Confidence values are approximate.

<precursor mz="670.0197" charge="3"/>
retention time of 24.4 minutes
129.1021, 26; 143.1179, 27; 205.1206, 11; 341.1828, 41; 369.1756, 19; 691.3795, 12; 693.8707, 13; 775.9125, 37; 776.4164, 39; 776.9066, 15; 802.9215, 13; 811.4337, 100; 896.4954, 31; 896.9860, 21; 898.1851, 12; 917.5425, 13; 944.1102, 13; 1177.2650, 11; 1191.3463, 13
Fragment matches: 129.1021 -> y1-18, 369.1756 -> b4-18, 691.3795 -> y5, 693.8707 -> y11-17^2, 775.9125 -> y12^2, 776.4164 -> y12^2 iso1, 802.9215 -> y13-17^2, 811.4337 -> y13^2, 896.4954 -> y15^2, 917.5425 -> y7
Top hit: ESGIAFENDKIIEIC(pam)KK [0.35] or anything else [0.65]

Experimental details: Derived from Eubacterium maltosivorans. Eubacterium maltosivorans, a human gut bacterium, was grown on different quaternary amines (carnitine, choline, betaine) and a further condition to identify proteins such as trimethylamine methyltransferases and bacterial microcompartment proteins involved in their degradation. Each condition was done in two biological replicates and analysed by shotgun proteomics. Recorded for this sample: material: cells; medium: basal medium with 2.5 g/L peptone and 2.5 g/L yeast extract; treatment: carnitine; dose: 20 mM; time: late exponential phase. Digest: trypsin. The spectra come from Orbitrap Exploris 480, and fragmentation was by HCD.